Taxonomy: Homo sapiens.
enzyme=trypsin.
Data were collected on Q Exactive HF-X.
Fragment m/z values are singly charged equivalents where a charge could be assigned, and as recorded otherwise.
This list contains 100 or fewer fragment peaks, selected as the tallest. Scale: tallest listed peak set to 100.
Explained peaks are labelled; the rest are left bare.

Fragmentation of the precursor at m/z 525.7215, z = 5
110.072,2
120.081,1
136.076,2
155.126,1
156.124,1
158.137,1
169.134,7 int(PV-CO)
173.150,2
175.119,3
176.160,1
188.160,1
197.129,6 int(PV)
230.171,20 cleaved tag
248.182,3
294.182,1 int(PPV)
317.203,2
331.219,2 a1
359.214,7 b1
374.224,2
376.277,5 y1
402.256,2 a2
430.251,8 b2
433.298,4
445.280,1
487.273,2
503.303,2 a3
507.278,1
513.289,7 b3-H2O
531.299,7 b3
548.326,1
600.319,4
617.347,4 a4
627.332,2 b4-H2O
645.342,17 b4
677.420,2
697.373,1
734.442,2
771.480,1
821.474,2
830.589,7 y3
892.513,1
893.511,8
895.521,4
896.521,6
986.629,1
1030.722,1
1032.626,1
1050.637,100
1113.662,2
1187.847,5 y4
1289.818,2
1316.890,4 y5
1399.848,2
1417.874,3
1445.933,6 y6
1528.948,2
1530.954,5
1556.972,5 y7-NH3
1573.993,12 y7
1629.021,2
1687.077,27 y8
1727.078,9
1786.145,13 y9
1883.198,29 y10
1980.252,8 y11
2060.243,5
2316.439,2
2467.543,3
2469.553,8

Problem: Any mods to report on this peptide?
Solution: Yes. Modification entry: a TMT 6/10/11-plex tag on the N-terminus, a TMT 6/10/11-plex tag on K12, a TMT 6/10/11-plex tag on K14 and a TMT 6/10/11-plex tag on K15.

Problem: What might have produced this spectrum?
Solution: (tmt)-EATNPPVIQEEK(tmt)PK(tmt)K(tmt) [confident, 99%]

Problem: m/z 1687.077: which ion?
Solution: You are looking at y8 at m/z 1687.077, which corresponds to the last 8 residues (IQEEKPKK), charge 1+.

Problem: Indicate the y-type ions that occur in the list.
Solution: y1, y3, y4, y5, y6, y7, y8, y9, y10 and y11.